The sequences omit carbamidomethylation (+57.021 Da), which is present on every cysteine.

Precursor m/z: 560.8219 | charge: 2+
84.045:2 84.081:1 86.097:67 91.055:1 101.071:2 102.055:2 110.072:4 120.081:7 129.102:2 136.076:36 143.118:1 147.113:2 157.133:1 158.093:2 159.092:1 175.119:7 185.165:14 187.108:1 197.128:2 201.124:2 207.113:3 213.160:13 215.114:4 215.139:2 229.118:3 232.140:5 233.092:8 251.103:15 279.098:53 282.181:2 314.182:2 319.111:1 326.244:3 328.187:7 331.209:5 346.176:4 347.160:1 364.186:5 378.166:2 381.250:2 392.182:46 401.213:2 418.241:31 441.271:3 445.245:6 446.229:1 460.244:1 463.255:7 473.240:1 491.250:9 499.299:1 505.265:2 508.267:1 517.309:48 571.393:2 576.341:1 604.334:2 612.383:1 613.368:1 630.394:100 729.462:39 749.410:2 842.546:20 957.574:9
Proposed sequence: YDLVLVSVGR, confident, 99%
Formula: C51H85N13O15 | Calculated mass: 1119.6288 Da | Cleavages seen: 9 of 9 | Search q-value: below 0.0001 | Source protein: Dihydrolipoyl dehydrogenase (pdhL, Q0KBV8) | Protein positions: 386-395 | Order not shown by the fragments: none
Peak annotations: imm(L/I) at 86.097; imm(Y) at 136.076; y1-NH3 at 158.093; y1 at 175.119; internal LV-CO at 185.165; internal VS at 187.108; internal DL-CO at 201.124; internal LV at 213.160; y2-NH3 at 215.114; internal DL at 229.118; y2 at 232.140; a2 at 251.103; b2 at 279.098; y3-NH3 at 314.182; internal LVL at 326.244; internal DLV at 328.187; y3 at 331.209; a3 at 364.186; b3 at 392.182; y4-NH3 at 401.213; y4 at 418.241; internal DLVL at 441.271; a4 at 463.255; b4-H2O at 473.240; b4 at 491.250; y5-H2O at 499.299; y5 at 517.309; a5 at 576.341; b5 at 604.334; y6-H2O at 612.383; y6-NH3 at 613.368; y6 at 630.394; y7 at 729.462; y8 at 842.546; y9 at 957.574

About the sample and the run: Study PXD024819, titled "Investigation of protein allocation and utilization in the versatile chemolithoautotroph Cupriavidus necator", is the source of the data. Sample: Cupriavidus necator H16. Experimental condition: strain: H16 (DSM 428); genome: GCA_000009285.2; material: whole cells; setting: chemostat steady state; medium: minimal medium, ammonium limitation (fructose carbon source); dilution rate: 0.25 per hour. Proteolysis: trypsin. Which instrument and fragmentation? Q Exactive HF and HCD.